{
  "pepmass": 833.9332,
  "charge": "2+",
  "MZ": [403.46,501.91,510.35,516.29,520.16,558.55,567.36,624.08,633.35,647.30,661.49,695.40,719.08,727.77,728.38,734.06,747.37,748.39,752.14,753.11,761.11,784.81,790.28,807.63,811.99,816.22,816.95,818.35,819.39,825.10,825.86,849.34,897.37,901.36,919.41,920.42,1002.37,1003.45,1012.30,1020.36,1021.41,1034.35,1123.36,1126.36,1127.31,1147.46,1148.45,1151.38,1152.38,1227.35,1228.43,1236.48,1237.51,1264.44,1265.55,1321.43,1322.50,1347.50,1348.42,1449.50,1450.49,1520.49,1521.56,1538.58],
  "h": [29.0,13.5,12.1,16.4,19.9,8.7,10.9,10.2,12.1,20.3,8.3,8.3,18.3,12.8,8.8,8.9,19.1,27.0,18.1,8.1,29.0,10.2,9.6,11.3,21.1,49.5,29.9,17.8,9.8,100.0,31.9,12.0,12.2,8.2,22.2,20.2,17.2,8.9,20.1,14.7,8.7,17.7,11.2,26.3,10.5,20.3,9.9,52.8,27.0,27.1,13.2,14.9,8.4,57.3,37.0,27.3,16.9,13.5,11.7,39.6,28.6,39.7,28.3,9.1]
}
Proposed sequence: YRAELNATTMLGQAK
Reliability: 0.99
PTMs: none; Chemical formula: C71H119N21O23S; Calculated mass: 1665.8508 Da; Error: +0.6 ppm; Matched intensity: 58%; Bond coverage: 12 of 14; Source protein: Multifunctional fusion protein (BEMITA_LOCUS764, A0A7S5HGP2); Location: 142-156; Residues the ladder does not order: Y1-R2, A3-E4
Marked peaks:
- y5, 516.29
- b4, 520.16
- b5, 633.35
- y6, 647.30
- b6, 747.37
- y7, 748.39
- b7, 818.35
- b7 isotope, 819.39
- precursor-H2O^2, 825.10
- y8, 849.34
- b8-H2O, 901.36
- b8, 919.41
- b9-H2O, 1002.37
- b9-H2O isotope, 1003.45
- b9, 1020.36
- b9 isotope, 1021.41
- y10, 1034.35
- y11, 1147.46
- y11 isotope, 1148.45
- b10, 1151.38
- b10 isotope, 1152.38
- b11, 1264.44
- b11 isotope, 1265.55
- b12, 1321.43
- b12 isotope, 1322.50
- y13, 1347.50
- y13 isotope, 1348.42
- b13, 1449.50
- b13 isotope, 1450.49
- b14, 1520.49
- b14 isotope, 1521.56

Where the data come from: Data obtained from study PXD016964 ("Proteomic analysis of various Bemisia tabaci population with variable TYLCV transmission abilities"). Source organism: Bemisia tabaci. Sample conditions: material: whole adult insects; medium: cotton seedlings. The digest was prepared with trypsin. The mass spectrometer used for acquisition was LTQ Orbitrap Velos. MS2 resolution: low (0.5 m/z tolerance).